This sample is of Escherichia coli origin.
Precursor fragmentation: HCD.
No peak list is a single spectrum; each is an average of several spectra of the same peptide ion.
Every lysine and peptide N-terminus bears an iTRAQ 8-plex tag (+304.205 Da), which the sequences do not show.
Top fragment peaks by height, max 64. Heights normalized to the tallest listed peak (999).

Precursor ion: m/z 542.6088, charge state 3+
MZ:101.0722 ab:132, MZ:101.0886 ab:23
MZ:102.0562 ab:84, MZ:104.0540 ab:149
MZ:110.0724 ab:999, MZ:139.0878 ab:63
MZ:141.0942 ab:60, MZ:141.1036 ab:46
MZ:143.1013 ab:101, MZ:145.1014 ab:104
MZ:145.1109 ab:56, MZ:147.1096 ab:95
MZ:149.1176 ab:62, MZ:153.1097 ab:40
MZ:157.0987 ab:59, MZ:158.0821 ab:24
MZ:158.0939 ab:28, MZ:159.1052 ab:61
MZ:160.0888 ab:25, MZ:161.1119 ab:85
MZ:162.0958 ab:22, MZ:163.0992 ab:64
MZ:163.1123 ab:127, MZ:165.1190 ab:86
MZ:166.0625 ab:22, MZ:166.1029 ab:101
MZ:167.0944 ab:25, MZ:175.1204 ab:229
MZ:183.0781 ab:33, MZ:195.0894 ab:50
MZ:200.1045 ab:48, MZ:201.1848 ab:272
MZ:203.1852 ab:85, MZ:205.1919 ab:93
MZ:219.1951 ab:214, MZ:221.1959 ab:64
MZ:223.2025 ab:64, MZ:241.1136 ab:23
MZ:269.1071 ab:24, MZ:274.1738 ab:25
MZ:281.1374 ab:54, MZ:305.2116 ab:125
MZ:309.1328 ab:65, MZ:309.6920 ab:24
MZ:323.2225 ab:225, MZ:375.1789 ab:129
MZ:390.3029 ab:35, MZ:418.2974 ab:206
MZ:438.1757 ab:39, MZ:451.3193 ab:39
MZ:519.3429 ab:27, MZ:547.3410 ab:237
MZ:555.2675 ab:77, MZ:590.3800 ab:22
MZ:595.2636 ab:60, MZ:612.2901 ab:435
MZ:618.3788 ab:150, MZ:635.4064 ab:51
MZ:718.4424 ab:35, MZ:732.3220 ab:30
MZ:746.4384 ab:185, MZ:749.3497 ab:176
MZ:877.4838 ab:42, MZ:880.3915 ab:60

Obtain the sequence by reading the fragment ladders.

The precursor ion at m/z 542.6088 carries charge 3+, so its neutral mass is 1624.805 Da.

y series from the C-terminal end, starting value H2O + H+ (19.018):
y1 175.1204: +156.1026 = R
y(n) 555.2675: +380.1471 = a gap of unknown composition
y(n) 612.2901: +57.0226 = G
y(n) 749.3497: +137.0596 = H
y(n) 880.3915: +131.0418 = M
Last y -> MH+ (whole peptide): 745.42 = a gap of unknown composition

b ladder (N-terminus first), start = proton (1.007):
b1 418.2974: +417.2901 = L/I with the terminal +304.21
b2 547.3410: +129.0436 = E
b3 618.3788: +71.0378 = A
b4 746.4384: +128.0596 = Q
b5 877.4838: +131.0454 = M

What the steps support is LEAQMHG[gap 380.1471]R; they leave the rest open. I and L are not distinguished.

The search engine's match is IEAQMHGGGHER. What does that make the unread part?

Gap 380.1471 -> GGHE (380.144)
Whole peptide: calculated 1624.805 Da, measured 1624.805.

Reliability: 0.99
Ion assignments: 110.0724 imm(H); 612.2901 y6; 547.3410 b2; 175.1204 y1; 418.2974 b1; 746.4384 b4; 749.3497 y7; 618.3788 b3; 104.0540 imm(M); 101.0722 imm(Q); 375.1789 y7++; 305.2116 intact tag; 102.0562 imm(E); 555.2675 y5; 309.1328 internal HGGG; 880.3915 y8; 595.2636 y6-NH3; 195.0894 internal HG; 200.1045 internal AQ; 877.4838 b5; 718.4424 a4; 390.3029 a1; 732.3220 y7-NH3; 158.0939 y1-NH3; 519.3429 a2; 167.0944 internal HG-CO; 269.1071 internal MH; 241.1136 y4-NH3++; 590.3800 a3